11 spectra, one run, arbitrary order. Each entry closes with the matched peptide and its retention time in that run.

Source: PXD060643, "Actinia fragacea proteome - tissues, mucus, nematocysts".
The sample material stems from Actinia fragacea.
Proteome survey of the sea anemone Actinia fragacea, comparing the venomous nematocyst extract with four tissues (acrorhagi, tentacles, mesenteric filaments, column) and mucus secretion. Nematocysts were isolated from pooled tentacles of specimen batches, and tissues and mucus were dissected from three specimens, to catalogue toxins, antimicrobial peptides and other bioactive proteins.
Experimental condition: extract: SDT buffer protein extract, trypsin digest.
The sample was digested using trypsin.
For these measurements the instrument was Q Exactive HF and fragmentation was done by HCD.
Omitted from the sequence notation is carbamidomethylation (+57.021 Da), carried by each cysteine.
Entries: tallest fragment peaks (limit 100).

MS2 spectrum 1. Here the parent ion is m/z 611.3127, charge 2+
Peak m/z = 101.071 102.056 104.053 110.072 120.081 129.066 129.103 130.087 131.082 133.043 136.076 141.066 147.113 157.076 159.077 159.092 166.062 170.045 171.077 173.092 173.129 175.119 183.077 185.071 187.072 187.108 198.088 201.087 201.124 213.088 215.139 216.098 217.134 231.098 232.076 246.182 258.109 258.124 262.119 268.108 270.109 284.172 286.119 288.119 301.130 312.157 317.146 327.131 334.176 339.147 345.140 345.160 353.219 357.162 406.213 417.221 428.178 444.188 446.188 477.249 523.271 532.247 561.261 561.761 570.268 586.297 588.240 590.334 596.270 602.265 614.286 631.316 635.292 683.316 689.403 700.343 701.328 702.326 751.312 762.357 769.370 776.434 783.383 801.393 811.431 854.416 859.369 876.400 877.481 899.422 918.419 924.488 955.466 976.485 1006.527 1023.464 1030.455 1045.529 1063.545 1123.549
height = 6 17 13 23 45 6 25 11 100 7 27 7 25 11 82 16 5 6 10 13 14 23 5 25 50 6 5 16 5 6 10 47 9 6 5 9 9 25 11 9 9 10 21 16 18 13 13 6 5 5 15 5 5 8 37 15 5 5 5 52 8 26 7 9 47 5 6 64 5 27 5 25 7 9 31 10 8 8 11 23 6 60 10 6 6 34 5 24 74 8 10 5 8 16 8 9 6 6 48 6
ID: SAGETSVLACVK
Estimated probability: 99%
Other candidates: none
Identified fragments:
101.071,AG-CO internal
102.056,E immonium
129.066,AG internal
129.103,y1-H2O
130.087,y1-NH3
131.082,a2
133.043,C(cam) immonium
141.066,b2-H2O
147.113,y1
159.077,b2
187.072,GE internal
187.108,SV internal
198.088,b3-H2O
213.088,ET-H2O internal
216.098,b3
231.098,ET internal
232.076,AC internal
246.182,y2
258.109,AGE internal
270.109,GET-H2O internal
288.119,GET internal
317.146,a4
327.131,b4-H2O
345.140,b4
345.160,LAC internal
406.213,y3
428.178,b5-H2O
446.188,b5
477.249,y4
523.271,y10-H2O++
590.334,y5
689.403,y6
776.434,y7
877.481,y8
1006.527,y9
1045.529,y10-H2O
1063.545,y10
Eluted at 30.7 min

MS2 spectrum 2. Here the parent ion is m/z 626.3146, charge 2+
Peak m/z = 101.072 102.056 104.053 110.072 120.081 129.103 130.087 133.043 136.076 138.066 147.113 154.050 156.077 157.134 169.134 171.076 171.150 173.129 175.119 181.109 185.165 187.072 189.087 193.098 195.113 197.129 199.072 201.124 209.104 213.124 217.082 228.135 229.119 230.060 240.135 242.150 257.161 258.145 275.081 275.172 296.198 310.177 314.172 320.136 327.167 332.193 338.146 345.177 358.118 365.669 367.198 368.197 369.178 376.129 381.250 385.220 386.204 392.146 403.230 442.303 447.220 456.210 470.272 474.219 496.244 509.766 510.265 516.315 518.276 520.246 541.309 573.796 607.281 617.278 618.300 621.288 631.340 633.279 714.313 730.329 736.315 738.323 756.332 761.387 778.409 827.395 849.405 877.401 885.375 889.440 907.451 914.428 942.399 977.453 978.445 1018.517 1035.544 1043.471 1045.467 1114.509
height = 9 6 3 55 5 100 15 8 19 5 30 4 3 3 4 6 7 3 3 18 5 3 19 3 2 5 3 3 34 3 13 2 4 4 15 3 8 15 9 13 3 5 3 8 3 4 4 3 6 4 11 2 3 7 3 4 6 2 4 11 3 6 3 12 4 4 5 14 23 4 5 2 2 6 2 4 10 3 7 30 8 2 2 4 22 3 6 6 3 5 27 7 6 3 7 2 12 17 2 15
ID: SEKEFDLQQK
Estimated probability: 99%
Other candidates: none
Identified fragments:
101.072,Q immonium
102.056,E immonium
120.081,F immonium
129.103,y1-H2O
130.087,y1-NH3
147.113,y1
189.087,a2
199.072,b2-H2O
217.082,b2
257.161,y2-H2O
258.145,y2-NH3
275.172,y2
327.167,b3-H2O
345.177,b3
385.220,y3-H2O
386.204,y3-NH3
392.146,EFD internal
403.230,y3
456.210,b4-H2O
474.219,b4
509.766,y8-NH3++
516.315,y4
518.276,y8++
573.796,y9-H2O++
621.288,b5
631.340,y5
736.315,b6
761.387,y6-NH3
778.409,y6
849.405,b7
889.440,y7-H2O
907.451,y7
977.453,b8
1018.517,y8-NH3
1035.544,y8
Eluted at 20.3 min

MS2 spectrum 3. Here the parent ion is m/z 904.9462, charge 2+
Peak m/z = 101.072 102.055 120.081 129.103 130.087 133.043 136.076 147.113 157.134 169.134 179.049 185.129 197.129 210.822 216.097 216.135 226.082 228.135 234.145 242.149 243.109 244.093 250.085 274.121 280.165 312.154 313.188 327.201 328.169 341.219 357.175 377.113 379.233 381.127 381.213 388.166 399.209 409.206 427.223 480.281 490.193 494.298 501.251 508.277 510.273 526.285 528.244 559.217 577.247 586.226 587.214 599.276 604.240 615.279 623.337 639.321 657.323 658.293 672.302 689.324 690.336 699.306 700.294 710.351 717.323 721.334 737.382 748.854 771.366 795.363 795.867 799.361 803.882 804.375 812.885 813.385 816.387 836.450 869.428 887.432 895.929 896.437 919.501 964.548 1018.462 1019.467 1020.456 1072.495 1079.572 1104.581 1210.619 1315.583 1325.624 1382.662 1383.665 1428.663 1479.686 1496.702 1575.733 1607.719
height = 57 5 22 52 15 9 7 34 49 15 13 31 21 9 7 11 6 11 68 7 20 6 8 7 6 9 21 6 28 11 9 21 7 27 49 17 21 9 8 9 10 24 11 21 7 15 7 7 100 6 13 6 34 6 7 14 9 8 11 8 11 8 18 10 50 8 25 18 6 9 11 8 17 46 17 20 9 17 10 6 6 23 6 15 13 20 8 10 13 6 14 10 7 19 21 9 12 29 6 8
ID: ALQNGDMDKVNELFSK
Estimated probability: 99%
Other candidates: none
Identified fragments:
101.072,Q immonium
102.055,E immonium
120.081,F immonium
129.103,y1-H2O
130.087,y1-NH3
147.113,y1
157.134,a2
185.129,b2
216.097,NE-CO internal
216.135,y2-H2O
226.082,NE-H2O internal
234.145,y2
242.149,LQ internal
243.109,QN internal
244.093,NE internal
313.188,b3
357.175,NEL internal
381.213,y3
427.223,b4
490.193,DMDK internal
494.298,y4
528.244,b10-NH3++
599.276,b6
623.337,y5
658.293,b12++
737.382,y6
748.854,y13++
803.882,y14-H2O++
804.375,y14-NH3++
812.885,y14++
813.385,y14++ 13C
836.450,y7
869.428,y15++
895.929,prec-H2O++
896.437,prec-NH3++
964.548,y8
1072.495,b10
1079.572,y9
1210.619,y10
1315.583,b12
1325.624,y11
1382.662,y12
1383.665,y12 13C
1428.663,b13
1479.686,y13-NH3
1496.702,y13
1575.733,b14
1607.719,y14-NH3
Eluted at 47.7 min

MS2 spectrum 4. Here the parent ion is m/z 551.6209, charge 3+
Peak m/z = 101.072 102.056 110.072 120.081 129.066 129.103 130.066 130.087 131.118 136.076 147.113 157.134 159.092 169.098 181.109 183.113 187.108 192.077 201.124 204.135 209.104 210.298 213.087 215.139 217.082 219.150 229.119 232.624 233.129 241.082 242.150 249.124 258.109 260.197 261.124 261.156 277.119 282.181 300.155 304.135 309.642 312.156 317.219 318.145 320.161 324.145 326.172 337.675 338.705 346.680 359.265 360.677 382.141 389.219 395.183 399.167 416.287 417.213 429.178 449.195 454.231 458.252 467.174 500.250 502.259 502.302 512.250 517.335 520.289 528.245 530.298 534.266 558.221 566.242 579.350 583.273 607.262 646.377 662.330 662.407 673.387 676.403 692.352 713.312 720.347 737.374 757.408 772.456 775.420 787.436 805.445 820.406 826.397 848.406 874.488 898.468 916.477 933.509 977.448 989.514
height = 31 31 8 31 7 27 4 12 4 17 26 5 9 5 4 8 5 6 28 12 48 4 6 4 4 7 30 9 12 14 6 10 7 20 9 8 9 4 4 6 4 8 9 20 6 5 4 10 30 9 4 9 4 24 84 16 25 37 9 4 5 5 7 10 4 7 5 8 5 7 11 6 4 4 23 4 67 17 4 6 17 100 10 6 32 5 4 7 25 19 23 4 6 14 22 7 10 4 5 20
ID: AHWPDLQEPYGVIK
Estimated probability: 99%
Other candidates: none
Identified fragments:
101.072,Q immonium
102.056,E immonium
110.072,H immonium
129.103,y1-H2O
130.087,y1-NH3
136.076,Y immonium
147.113,y1
159.092,W immonium
181.109,a2
201.124,DL-CO internal
209.104,b2
213.087,PD internal
229.119,DL internal
233.129,PY-CO internal
242.150,LQ internal
258.109,QE internal
260.197,y2
261.124,PY internal
304.135,b5++
318.145,PYG internal
320.161,YGV internal
324.145,HW internal
326.172,PDL internal
338.705,y6++
359.265,y3
360.677,b6++
395.183,b3
399.167,WPD internal
416.287,y4
417.213,PYGV internal
454.231,PDLQ internal
458.252,y8-H2O++
512.250,WPDL internal
530.298,PYGVI internal
579.350,y5
583.273,PDLQE internal
607.262,b5
676.403,y6
692.352,a6
720.347,b6
787.436,y7-H2O
805.445,y7
820.406,a7
848.406,b7
916.477,y8-NH3
933.509,y8
977.448,b8
Eluted at 51.1 min

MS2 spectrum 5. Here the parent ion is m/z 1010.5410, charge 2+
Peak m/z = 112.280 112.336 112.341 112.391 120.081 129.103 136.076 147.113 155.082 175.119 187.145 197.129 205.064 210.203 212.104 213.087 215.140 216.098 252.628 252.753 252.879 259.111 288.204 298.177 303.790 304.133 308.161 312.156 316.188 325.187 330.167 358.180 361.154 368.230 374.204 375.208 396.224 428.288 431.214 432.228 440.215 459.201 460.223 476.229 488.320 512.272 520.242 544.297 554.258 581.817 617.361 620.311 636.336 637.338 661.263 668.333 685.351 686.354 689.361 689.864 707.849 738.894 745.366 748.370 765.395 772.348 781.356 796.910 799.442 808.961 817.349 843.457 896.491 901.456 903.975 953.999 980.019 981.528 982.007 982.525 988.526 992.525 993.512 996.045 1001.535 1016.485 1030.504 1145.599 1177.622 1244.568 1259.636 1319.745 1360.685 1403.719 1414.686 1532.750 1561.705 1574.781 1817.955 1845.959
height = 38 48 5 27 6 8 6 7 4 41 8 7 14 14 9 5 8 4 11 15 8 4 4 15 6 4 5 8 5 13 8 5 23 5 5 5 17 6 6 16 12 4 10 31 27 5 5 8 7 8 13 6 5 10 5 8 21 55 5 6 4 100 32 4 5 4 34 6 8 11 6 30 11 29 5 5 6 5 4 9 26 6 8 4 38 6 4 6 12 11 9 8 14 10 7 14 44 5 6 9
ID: ITTLDVTNYRPEEISLR
Estimated probability: 99%
Other candidates: none
Identified fragments:
136.076,Y immonium
175.119,y1
187.145,a2
197.129,b2-H2O
215.140,b2
288.204,y2
298.177,b3-H2O
312.156,TLD-H2O internal
316.188,b3
330.167,TLD internal
431.214,TTLD internal
488.320,y4
544.297,b5
581.817,y9++
617.361,y5
689.361,y11++
689.864,y11++ 13C
738.894,y12++
843.457,y7
953.999,y16++
982.525,y8-NH3
1001.535,prec-H2O++
1145.599,y9-NH3
1177.622,b10
1259.636,y10-NH3
1360.685,y11-NH3
1403.719,b12
1532.750,b13
1574.781,y13-NH3
1817.955,a16
1845.959,b16
Eluted at 55.5 min

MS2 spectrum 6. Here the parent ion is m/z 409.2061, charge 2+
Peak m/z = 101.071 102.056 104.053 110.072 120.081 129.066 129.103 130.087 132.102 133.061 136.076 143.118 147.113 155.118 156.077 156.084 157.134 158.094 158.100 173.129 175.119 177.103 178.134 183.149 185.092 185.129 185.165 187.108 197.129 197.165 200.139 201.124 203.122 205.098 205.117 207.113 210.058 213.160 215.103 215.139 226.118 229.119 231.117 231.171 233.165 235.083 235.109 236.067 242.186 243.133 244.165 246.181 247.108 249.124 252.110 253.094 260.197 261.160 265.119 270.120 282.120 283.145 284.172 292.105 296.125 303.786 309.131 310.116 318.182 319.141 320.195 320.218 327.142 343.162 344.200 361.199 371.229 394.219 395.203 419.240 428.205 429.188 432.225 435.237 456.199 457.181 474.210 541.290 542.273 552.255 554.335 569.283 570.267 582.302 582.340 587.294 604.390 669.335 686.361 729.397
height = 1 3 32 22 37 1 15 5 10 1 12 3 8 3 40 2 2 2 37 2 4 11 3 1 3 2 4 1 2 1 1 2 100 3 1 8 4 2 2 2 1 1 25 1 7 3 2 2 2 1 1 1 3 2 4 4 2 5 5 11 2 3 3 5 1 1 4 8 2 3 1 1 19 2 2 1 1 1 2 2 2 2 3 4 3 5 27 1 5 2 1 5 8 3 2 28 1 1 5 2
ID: MVLFGNH
Estimated probability: 99%
Other candidates: none
Identified fragments:
104.053,M immonium
110.072,H immonium
120.081,F immonium
156.077,y1
177.103,FG-CO internal
185.165,VL-CO internal
203.122,a2
205.098,FG internal
213.160,VL internal
231.117,b2
233.165,LF-CO internal
252.110,y2-H2O
253.094,y2-NH3
261.160,LF internal
270.120,y2
309.131,y3-H2O
310.116,y3-NH3
318.182,LFG internal
319.141,FGN internal
327.142,y3
344.200,b3
432.225,LFGN internal
456.199,y4-H2O
457.181,y4-NH3
474.210,y4
570.267,y5-NH3
587.294,y5
669.335,y6-NH3
686.361,y6
Eluted at 39.3 min

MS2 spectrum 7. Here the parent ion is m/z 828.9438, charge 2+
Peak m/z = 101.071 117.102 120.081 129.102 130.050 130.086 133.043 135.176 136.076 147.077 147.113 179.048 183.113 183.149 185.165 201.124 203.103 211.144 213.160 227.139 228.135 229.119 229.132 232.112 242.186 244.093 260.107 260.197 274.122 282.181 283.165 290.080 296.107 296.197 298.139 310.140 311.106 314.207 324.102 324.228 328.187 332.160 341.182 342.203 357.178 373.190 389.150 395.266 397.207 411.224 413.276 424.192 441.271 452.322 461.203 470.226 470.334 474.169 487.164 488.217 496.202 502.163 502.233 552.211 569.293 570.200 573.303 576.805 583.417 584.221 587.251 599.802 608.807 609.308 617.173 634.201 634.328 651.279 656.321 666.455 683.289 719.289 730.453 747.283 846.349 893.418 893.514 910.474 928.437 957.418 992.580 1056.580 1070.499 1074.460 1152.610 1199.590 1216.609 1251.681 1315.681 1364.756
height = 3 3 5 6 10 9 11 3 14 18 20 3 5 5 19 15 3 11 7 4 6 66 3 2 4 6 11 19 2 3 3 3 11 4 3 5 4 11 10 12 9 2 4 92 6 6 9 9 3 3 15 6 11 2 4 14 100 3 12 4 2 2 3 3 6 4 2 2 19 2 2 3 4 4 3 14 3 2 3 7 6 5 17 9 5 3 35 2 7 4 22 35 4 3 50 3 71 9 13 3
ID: LDLVCYYM[Oxidation]LPIIK
Estimated probability: 99%
Other candidates: none
Identified fragments:
129.102,y1-H2O
130.086,y1-NH3
133.043,C(cam) immonium
136.076,Y immonium
147.113,y1
183.149,LP-CO internal
185.165,LV-CO internal
201.124,a2
211.144,LP internal
213.160,LV internal
229.119,b2
232.112,VC-CO internal
242.186,y2-H2O
260.107,VC internal
260.197,y2
296.107,CY-CO internal
311.106,YM[Oxidation] internal
314.207,a3
324.102,CY internal
324.228,LPI internal
328.187,DLV internal
342.203,b3
373.190,LVC internal
413.276,a4
424.192,YM[Oxidation]L internal
441.271,b4
452.322,y4-H2O
470.334,y4
474.169,YYM[Oxidation] internal
487.164,CYY internal
488.217,DLVC internal
576.805,y9-CH4SO++
583.417,y5
587.251,YYM[Oxidation]L internal
608.807,y9++
609.308,y9++ 13C
634.201,CYYM[Oxidation] internal
666.455,y6-CH4SO
730.453,y6
893.514,y7
992.580,y8-CH4SO
1056.580,y8
1074.460,b8
1152.610,y9-CH4SO
1199.590,y9-NH3
1216.609,y9
1251.681,y10-CH4SO
1315.681,y10
1364.756,y11-CH4SO
Eluted at 74.8 min

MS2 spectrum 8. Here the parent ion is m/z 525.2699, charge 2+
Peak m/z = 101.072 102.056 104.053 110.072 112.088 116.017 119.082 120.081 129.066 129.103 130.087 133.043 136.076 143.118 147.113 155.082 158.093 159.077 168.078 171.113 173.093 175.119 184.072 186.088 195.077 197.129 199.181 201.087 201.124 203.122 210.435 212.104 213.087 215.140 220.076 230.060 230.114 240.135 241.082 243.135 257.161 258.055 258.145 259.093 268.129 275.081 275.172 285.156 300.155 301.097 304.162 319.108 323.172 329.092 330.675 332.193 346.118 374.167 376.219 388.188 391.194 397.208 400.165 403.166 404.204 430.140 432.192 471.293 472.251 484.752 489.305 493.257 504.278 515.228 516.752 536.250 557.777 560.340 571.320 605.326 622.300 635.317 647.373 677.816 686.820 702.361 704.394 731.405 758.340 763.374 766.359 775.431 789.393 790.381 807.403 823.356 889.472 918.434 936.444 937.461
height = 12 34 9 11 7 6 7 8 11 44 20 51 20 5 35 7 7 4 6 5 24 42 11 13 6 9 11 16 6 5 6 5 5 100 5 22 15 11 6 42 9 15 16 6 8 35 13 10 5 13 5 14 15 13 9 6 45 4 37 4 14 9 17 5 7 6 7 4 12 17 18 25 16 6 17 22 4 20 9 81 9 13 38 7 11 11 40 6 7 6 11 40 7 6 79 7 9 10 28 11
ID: LECSALTQK
Estimated probability: 99%
Other candidates: none
Identified fragments:
101.072,Q immonium
102.056,E immonium
129.103,y1-H2O
130.087,y1-NH3
133.043,C(cam) immonium
147.113,y1
215.140,a2
243.135,b2
257.161,y2-H2O
258.145,y2-NH3
275.172,y2
301.097,CSA-H2O internal
319.108,CSA internal
376.219,y3
403.166,b3
404.204,y7++
432.192,CSAL internal
471.293,y4-H2O
489.305,y4
516.752,prec-NH3++
560.340,y5
647.373,y6
789.393,y7-H2O
790.381,y7-NH3
807.403,y7
918.434,y8-H2O
936.444,y8
Eluted at 18.6 min

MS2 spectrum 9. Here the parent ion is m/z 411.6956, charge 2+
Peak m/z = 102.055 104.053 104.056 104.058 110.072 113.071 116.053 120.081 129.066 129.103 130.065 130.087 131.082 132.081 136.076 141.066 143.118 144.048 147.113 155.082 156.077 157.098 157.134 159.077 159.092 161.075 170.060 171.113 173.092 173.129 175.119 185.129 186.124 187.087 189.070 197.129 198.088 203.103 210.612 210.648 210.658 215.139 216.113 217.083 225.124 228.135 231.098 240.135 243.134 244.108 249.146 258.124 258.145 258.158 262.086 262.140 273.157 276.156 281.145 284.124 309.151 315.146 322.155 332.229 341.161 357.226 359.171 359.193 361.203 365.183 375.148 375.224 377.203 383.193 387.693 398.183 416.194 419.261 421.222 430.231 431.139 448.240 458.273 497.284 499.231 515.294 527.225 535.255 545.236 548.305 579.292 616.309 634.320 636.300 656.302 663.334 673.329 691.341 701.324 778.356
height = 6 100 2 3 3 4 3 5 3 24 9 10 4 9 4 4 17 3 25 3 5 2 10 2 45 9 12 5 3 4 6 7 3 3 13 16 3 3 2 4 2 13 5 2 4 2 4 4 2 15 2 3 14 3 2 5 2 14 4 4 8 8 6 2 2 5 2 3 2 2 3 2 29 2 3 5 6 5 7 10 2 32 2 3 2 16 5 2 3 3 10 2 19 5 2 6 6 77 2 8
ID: MGWATEK
Estimated probability: 99%
Other candidates: none
Identified fragments:
102.055,E immonium
104.053,M immonium
129.103,y1-H2O
130.087,y1-NH3
147.113,y1
155.082,AT-H2O internal
159.092,W immonium
161.075,a2
173.092,AT internal
189.070,b2
203.103,TE-CO internal
216.113,y4-NH3++
231.098,TE internal
244.108,GW internal
258.124,WA internal
258.145,y2-H2O
276.156,y2
309.151,y5-NH3++
315.146,GWA internal
341.161,WAT-H2O internal
359.171,WAT internal
359.193,y3-H2O
375.148,b3
377.203,y3
416.194,GWAT internal
430.231,y4-H2O
448.240,y4
616.309,y5-H2O
634.320,y5
673.329,y6-H2O
691.341,y6
Eluted at 20.0 min

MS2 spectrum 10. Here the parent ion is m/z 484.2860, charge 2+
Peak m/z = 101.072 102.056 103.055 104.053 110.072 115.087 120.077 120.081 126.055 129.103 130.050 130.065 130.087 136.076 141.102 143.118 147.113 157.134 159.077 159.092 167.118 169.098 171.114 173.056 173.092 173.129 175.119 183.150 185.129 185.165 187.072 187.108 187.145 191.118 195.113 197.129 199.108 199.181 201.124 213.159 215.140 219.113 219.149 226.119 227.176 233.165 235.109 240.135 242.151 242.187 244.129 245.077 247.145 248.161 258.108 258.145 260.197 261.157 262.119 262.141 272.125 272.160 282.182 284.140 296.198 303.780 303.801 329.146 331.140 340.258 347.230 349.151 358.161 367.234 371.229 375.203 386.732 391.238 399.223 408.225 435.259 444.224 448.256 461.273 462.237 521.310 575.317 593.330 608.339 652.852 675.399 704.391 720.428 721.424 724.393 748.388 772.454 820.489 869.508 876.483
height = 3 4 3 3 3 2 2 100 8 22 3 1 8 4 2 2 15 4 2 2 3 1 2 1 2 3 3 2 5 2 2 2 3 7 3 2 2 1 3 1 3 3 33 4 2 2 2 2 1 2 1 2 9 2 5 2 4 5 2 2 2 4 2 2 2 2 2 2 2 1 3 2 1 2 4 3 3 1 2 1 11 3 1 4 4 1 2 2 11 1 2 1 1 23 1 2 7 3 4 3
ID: FVIFNSLK
Estimated probability: 99%
Other candidates: none
Identified fragments:
120.081,F immonium
129.103,y1-H2O
130.087,y1-NH3
147.113,y1
173.129,SL-CO internal
185.165,VI-CO internal
201.124,SL internal
213.159,VI internal
219.149,a2
242.187,y2-H2O
247.145,b2
260.197,y2
262.119,FN internal
331.140,FNS-H2O internal
347.230,y3
349.151,FNS internal
375.203,IFN internal
461.273,y4
462.237,IFNS internal
608.339,y5
721.424,y6
820.489,y7
Eluted at 53.4 min

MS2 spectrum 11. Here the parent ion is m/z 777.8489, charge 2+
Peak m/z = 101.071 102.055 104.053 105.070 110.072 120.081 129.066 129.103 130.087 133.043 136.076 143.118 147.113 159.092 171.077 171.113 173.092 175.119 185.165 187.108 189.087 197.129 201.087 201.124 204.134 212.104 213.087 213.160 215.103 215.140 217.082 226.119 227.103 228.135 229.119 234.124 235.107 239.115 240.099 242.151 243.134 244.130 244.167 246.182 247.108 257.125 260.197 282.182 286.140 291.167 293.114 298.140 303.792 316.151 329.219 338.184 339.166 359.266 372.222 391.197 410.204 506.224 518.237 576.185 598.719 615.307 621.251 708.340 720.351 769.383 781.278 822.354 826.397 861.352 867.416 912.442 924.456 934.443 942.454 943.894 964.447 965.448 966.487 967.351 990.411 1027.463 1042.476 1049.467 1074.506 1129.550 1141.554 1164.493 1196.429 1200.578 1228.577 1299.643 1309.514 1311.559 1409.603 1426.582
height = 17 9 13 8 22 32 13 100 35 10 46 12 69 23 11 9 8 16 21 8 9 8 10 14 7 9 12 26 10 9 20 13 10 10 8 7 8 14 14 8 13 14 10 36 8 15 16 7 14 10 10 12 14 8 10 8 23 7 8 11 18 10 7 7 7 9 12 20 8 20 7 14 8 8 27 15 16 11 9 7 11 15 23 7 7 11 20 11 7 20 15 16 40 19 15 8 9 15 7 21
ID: KDFDDCWNDIVK
Estimated probability: 99%
Other candidates: none
Identified fragments:
120.081,F immonium
129.103,y1-H2O
130.087,y1-NH3
133.043,C(cam) immonium
147.113,y1
159.092,W immonium
226.119,b2-H2O
227.103,b2-NH3
244.130,b2
246.182,y2
359.266,y3
391.197,b3
506.224,b4
576.185,DCWN internal
598.719,b9++
621.251,b5
781.278,b6
934.443,y7
967.351,b7
1049.467,y8
1164.493,y9
1196.429,b9
1309.514,b10
1311.559,y10
1426.582,y11
Eluted at 48.4 min